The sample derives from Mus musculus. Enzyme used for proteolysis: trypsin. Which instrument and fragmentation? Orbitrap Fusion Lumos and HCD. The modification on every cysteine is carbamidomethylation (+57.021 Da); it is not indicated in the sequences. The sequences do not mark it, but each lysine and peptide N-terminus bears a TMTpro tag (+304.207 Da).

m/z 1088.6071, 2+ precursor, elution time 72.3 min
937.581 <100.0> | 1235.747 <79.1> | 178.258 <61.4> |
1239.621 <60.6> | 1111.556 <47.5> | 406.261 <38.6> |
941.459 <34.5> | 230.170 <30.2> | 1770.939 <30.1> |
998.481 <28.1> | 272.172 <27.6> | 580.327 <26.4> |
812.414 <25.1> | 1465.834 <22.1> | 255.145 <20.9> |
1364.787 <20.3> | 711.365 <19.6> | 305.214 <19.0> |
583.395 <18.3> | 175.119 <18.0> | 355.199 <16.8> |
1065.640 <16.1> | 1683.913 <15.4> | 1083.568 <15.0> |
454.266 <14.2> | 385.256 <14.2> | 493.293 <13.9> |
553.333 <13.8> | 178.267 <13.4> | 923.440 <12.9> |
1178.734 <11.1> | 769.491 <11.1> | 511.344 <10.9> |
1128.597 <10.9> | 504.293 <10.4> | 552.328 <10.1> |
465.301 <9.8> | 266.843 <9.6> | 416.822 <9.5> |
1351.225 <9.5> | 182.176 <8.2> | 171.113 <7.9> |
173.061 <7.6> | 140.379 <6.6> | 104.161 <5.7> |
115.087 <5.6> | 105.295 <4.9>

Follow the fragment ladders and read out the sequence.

Precursor record: m/z 1088.6071 | charge 2+ | neutral mass 2175.200 Da.

Beginning at water plus a proton (19.018), read the y ions from the C-terminus:
y1 175.119: +156.101 = R
y2 272.172: +97.053 = P
y3 385.256: +113.084 = L/I
y5 583.395: +198.139 = possibly V + V
y(n) 769.491: +186.096 = possibly W, or S + V
y(n) 937.581: +168.090 = possibly A + P
y(n) 1065.640: +128.059 = Q
y(n) 1178.734: +113.094 = L/I
y(n) 1235.747: +57.013 = G
y(n) 1364.787: +129.040 = E
y(n) 1465.834: +101.047 = T
y(n) 1683.913: +218.079 = possibly A + M(+15.99), or M + S
y(n) 1770.939: +87.026 = S
From the final y ion to the full peptide (MH+): 405.27 = T with the terminal +304.21

Beginning at a proton (1.007), read the b ions from the N-terminus:
b1 406.261: +405.254 = T with the terminal +304.21
b2 493.293: +87.032 = S
b3 580.327: +87.034 = S
b4 711.365: +131.038 = M
b5 812.414: +101.049 = T
b6 941.459: +129.045 = E
b7 998.481: +57.022 = G
b8 1111.556: +113.075 = L/I
b9 1239.621: +128.065 = Q

From these steps alone: TSSMTEGLQ<gap 168.090><gap 186.096><gap 198.139>LPR. L stands for leucine or isoleucine, which have the same mass.

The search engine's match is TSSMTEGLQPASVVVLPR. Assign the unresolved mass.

168.090 Da is PA, whose residues add up to 168.090.
186.096 Da is SV, whose residues add up to 186.100.
198.139 Da is VV, whose residues add up to 198.137.
Total: 2175.189 Da calculated, 2175.200 Da from the precursor.

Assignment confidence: almost certain
Interpreted peaks:
ion	m/z
int. GL	171.113
y1	175.119
y2-NH3	255.145
y2	272.172
intact tag	305.214
int. PASV	355.199
y3	385.256
b1	406.261
int. PASVV	454.266
a2	465.301
b2	493.293
a3	552.328
int. PASVVV	553.333
b3	580.327
y5	583.395
b4	711.365
y7	769.491
b5	812.414
b6-H2O	923.440
y9	937.581
b6	941.459
b7	998.481
y10	1065.640
a8	1083.568
b8	1111.556
y11	1178.734
y12	1235.747
b9	1239.621
y13	1364.787
y14	1465.834
y16	1683.913
y17	1770.939